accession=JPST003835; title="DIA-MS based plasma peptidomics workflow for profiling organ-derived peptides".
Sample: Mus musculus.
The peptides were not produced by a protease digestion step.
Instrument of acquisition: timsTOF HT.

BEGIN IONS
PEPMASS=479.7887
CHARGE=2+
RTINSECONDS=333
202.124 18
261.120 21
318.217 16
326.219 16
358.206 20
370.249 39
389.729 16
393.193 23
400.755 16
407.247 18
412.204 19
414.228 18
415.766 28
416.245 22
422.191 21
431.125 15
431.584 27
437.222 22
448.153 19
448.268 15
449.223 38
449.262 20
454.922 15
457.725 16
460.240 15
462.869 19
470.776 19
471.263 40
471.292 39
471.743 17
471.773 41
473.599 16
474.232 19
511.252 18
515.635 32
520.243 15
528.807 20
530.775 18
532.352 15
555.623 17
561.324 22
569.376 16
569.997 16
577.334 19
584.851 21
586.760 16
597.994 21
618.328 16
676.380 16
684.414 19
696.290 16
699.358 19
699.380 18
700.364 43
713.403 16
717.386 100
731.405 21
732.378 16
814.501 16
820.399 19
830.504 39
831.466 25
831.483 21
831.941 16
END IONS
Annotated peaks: y(2) (261.120), y(6) (717.386), b(3) (370.249), b(4) (471.292), y(4)-NH3 (471.263), y(6)-H2O (699.380), y(6)-NH3 (700.364), prec-H2O²⁺ (470.776), internal QTK (358.206)
Top candidate: KIQTKVNQ
Confidence: fair